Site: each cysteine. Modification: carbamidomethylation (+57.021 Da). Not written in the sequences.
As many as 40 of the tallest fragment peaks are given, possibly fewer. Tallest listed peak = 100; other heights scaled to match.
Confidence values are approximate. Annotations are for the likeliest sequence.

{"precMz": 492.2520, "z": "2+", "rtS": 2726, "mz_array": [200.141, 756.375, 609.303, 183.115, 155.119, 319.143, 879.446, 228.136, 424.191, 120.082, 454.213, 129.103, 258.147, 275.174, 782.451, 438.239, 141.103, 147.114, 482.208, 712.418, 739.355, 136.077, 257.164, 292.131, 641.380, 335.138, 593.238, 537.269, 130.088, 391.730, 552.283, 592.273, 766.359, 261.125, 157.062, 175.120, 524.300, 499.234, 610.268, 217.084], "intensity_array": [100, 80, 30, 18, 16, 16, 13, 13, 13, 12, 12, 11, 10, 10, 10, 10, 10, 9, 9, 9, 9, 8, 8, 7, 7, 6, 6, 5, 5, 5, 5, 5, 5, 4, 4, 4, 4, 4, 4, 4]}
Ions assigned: 147.114 y1 +K | 275.174 y2 +Q | 438.239 y3 +Y | 552.283 y4 +N | 609.303 y5 +G | 756.375 y6 +F | 228.136 b2 +NI | 129.103 y1-H2O | 130.088 y1-NH3 | 257.164 y2-H2O | 258.147 y2-NH3 | 592.273 y5-NH3 | 739.355 y6-NH3 | 200.141 a2 | 292.131 int YQ | 319.143 int FGN | 335.138 int GNY | 482.208 int FGNY | 120.082 imm F | 136.077 imm Y
Best candidate: NIFGNYQK (90%)
Chemical formula: C45H66N12O13 | Share of listed intensity explained: 70% | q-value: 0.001 | Residues the ladder does not order: N1-I2

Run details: Digestion protease: trypsin. Fragmentation was carried out by HCD, with Orbitrap Fusion Lumos as the instrument.